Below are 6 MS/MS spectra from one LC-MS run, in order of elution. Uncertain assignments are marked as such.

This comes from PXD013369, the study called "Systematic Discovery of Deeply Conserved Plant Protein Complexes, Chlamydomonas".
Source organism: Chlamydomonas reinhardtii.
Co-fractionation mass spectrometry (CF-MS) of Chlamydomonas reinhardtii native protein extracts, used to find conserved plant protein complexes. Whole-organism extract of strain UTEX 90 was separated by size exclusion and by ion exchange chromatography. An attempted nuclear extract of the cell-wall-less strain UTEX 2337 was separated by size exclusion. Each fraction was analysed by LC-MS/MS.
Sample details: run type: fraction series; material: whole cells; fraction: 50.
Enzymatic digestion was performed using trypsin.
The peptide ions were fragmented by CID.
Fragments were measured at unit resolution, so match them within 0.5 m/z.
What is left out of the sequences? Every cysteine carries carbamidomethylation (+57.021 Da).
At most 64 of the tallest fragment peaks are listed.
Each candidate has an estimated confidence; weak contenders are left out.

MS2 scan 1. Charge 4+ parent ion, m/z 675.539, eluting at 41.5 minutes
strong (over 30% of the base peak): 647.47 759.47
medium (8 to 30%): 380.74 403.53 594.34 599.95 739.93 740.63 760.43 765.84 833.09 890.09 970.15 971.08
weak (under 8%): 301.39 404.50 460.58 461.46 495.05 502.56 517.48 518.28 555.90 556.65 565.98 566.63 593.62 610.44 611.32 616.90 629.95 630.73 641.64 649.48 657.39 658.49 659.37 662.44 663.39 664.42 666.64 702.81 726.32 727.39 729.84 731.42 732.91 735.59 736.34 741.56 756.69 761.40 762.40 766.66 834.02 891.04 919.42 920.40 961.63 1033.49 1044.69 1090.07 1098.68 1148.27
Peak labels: 403.53 = y(3)+ +PMR | 502.56 = y(4)+ +V | 662.44 = y(5)+ +C | 759.47 = y(6)+ +P | 919.42 = y(7)+ +C | 1033.49 = y(8)+ +N | 301.39 = b(2)+ +HY | 629.95 = b(11)++ | 658.49 = b(12)++ +G | 739.93 = b(13)++ +Y | 833.09 = b(14)++ +W | 890.09 = b(15)++ +N | 970.15 = b(16)++ +C | 1098.68 = b(18)++ +PC | 1148.27 = b(19)++ +V | 765.84 = b(19)+++ | 404.50 = y(3)+ 13C | 663.39 = y(5)+ 13C | 760.43 = y(6)+ 13C | 920.40 = y(7)+ 13C
Candidate: HYDDKEAEAAQGYWNCPCVPMR picked at isotope +2
How sure: 0.99
Matched intensity: 39%
Backbone bonds with an ion: 10 of 21
Precursor neutral mass: 2698.127 Da (M+2 peak)
Residues whose order the peaks leave open: H1-Y2, D3-Q11, P20-R22

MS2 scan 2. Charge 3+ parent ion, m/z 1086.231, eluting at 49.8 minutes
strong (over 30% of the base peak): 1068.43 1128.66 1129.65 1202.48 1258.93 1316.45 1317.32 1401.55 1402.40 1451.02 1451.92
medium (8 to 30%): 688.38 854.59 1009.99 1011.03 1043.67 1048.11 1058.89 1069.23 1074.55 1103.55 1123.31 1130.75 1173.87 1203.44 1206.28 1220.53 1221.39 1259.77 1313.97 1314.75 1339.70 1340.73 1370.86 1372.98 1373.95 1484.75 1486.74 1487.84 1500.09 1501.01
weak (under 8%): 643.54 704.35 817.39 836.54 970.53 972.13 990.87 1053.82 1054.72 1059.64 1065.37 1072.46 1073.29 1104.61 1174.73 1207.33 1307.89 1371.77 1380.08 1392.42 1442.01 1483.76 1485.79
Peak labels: 704.35 = y(7)+ | 817.39 = y(8)+ +I | 1128.66 = y(11)+ +PTI | 1313.97 = y(13)+ +GK | 1370.86 = y(14)+ +G | 972.13 = y(20)++ | 1072.46 = y(22)++ +NS | 1123.31 = y(23)++ +T | 1173.87 = y(24)++ +T | 1202.48 = y(25)++ +G | 1258.93 = y(26)++ +L | 1316.45 = y(27)++ +D | 1372.98 = y(28)++ +I | 1401.55 = y(29)++ +G | 1451.02 = y(30)++ +V | 854.59 = b(8)+ | 1314.75 = b(13)+ | 1065.37 = b(22)++ | 1220.53 = b(25)++ +PTI | 1392.42 = y(29)-H2O++ | 836.54 = b(8)-H2O+ | 1484.75 = b(15)+ or b(30)++ | 1129.65 = y(11)+ 13C | 1371.77 = y(14)+ 13C
Candidate: EKVVGIDLGTTNSAVAAMEGGKPTIITNAEGGR
How sure: 0.99
Matched intensity: 55%
Backbone bonds with an ion: 15 of 32
Precursor neutral mass: 3255.671 Da
Residues whose order the peaks leave open: E1-V3, N12-S13, A14-E19, G21-K22, P23-I25, T27-R33

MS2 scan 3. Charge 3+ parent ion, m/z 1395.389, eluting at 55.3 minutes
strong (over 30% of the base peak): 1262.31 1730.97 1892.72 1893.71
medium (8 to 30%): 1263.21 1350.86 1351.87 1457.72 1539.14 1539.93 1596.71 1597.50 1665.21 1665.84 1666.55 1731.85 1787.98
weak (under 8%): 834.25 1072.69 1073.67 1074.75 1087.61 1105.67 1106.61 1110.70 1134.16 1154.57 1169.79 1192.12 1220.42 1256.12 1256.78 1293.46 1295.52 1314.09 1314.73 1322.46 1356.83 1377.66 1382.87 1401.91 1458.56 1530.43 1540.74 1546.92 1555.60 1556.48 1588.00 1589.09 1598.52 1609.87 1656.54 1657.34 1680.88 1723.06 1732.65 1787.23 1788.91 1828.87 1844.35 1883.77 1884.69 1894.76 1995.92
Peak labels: 1134.16 = y(19)++ | 1169.79 = y(20)++ +A | 1220.42 = y(21)++ +T | 1322.46 = y(23)++ +GF | 1350.86 = y(24)++ +G | 1457.72 = y(26)++ +LT | 1539.14 = y(27)++ +Y | 1665.21 = y(29)++ +HD | 1730.97 = y(30)++ +M | 1892.72 = y(33)++ +PII | 1262.31 = y(33)+++ | 1105.67 = b(10)+ | 1087.61 = b(10)-H2O+ | 1596.71 = b(15)+ or y(28)++ | 1106.61 = b(10)+ 13C
Candidate: ELGVPIIMHDYLTGGFTANTSLAIYCRDN[Deamidated]GLLLHIHR picked at isotope +2
How sure: 0.50
Other candidates: ELGVPIIMHDYLTGGFTAN[Deamidated]TSLAIYCRDNGLLLHIHR picked at isotope +2, probability 0.10
Precursor neutral mass: 4183.145 Da (M+2 peak)

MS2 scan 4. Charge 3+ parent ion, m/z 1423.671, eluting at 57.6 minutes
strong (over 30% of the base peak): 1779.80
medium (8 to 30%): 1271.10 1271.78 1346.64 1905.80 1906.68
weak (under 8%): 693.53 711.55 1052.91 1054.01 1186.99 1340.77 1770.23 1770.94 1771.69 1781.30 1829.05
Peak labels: 1905.80 = y(36)++ | 1271.10 = y(36)+++ | 711.55 = b(7)+
Candidate: MTPQPGVPPEECGAAVAAESSTGTWTTVWTDGLTSLDRYK picked at isotope +2
How sure: 0.60
Precursor neutral mass: 4267.991 Da (M+2 peak)

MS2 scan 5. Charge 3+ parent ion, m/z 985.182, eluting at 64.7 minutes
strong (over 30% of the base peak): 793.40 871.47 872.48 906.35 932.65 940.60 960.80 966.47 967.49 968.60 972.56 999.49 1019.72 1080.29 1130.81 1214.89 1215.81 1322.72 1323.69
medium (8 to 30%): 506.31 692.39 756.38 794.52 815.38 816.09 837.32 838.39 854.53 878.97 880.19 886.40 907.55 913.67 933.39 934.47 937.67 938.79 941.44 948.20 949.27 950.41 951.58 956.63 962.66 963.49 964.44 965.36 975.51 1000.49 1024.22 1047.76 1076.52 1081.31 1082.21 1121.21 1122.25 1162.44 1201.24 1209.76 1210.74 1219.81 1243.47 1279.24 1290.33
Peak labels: 506.31 = y(4)+ | 692.39 = y(5)+ +W | 793.40 = y(6)+ +T | 906.35 = y(7)+ +L | 1019.72 = y(8)+ +L | 815.38 = b(12)+ | 886.40 = b(13)+ +A | 999.49 = b(14)+ +L | 1322.72 = b(17)+ +PLL | 967.49 = b(23)++ | 1080.29 = b(25)++ +LL | 1130.81 = b(26)++ +T | 1214.89 = b(27)-H2O++ | 1209.76 = b(16)+ or y(24)-H2O++ | 794.52 = y(6)+ 13C | 1000.49 = b(14)+ 13C | 1323.69 = b(17)+ 13C
Candidate: SDAAGGGGGGAGALPLLPVDAEVLLTWMVEK picked at isotope +2
How sure: 0.90
Matched intensity: 33%
Backbone bonds with an ion: 9 of 30
Precursor neutral mass: 2952.524 Da (M+2 peak)
Residues whose order the peaks leave open: S1-G12, P15-L17, P18-V23, M28-K31

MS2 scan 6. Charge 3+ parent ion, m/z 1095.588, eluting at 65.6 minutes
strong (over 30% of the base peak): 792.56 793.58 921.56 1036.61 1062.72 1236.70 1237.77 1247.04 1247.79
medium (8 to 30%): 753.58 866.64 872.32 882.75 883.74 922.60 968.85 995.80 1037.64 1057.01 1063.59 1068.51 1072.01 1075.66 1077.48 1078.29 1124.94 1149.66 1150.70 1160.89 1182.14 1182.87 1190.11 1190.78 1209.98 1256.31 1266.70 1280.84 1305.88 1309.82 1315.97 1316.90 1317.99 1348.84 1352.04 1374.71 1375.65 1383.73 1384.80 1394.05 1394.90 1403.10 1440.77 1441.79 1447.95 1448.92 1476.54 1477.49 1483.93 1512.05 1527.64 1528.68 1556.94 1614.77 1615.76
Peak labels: 792.56 = y(7)+ | 921.56 = y(8)+ +E | 1036.61 = y(9)+ +D | 1149.66 = y(10)+ +L | 1236.70 = y(11)+ +S | 1383.73 = y(12)+ +F | 1440.77 = y(13)+ +G | 1614.77 = y(15)+ +SS | 882.75 = b(8)+ | 995.80 = b(9)+ +L | 1556.94 = b(14)+ | 1068.51 = b(20)++ | 1124.94 = b(21)++ +L | 1247.04 = b(23)++ +DE | 1403.10 = b(26)++ +PNT | 1476.54 = b(27)++ +F | 1512.05 = b(28)++ +A | 1062.72 = y(20)-H2O++ | 793.58 = y(7)+ 13C | 1037.64 = y(9)+ 13C | 1150.70 = y(10)+ 13C | 1237.77 = y(11)+ 13C | 1384.80 = y(12)+ 13C | 1441.79 = y(13)+ 13C | 1615.76 = y(15)+ 13C
Candidate: TVKDLVLLLFETALLSSGFSLDEPNTFASR picked at isotope +1
How sure: 0.99
Matched intensity: 53%
Backbone bonds with an ion: 14 of 29
Precursor neutral mass: 3283.742 Da (M+1 peak)
Residues whose order the peaks leave open: T1-L8, F10-L14, P24-T26, S29-R30